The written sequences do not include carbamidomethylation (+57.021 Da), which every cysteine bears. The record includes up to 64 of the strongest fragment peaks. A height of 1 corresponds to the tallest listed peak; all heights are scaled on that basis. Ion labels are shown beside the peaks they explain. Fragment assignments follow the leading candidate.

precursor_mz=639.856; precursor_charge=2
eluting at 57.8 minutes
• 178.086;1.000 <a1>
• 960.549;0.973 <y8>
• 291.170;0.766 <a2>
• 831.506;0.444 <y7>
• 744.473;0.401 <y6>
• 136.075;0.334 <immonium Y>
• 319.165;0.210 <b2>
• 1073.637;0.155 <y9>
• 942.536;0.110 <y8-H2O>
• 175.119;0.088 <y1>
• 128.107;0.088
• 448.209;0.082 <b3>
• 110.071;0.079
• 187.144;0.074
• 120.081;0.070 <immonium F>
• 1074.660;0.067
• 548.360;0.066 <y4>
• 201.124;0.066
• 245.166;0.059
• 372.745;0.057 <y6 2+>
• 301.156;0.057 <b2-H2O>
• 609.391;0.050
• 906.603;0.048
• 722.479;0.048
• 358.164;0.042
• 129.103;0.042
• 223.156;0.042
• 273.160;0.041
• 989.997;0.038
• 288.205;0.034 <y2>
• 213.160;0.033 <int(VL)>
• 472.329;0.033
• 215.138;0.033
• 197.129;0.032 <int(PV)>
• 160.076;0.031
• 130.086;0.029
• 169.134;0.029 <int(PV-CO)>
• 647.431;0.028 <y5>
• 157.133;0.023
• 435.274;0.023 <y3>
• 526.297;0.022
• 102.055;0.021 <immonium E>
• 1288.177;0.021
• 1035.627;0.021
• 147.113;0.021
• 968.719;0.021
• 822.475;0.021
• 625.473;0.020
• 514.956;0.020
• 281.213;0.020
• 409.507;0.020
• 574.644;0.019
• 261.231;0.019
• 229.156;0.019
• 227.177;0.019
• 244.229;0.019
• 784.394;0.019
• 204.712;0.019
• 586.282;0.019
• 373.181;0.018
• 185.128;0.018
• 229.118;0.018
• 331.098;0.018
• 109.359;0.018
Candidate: (+42.01)-YIESPVLFLR (almost certain)
Modifications: acetylation on the N-terminus
Monoisotopic mass: 1277.7020 Da
Intensity explained: 78%
Bonds covered: 9 of 9
Residues whose order the peaks leave open: none

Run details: The sample was obtained from Homo sapiens. Proteolysis was carried out with trypsin. Ion dissociation was performed by HCD.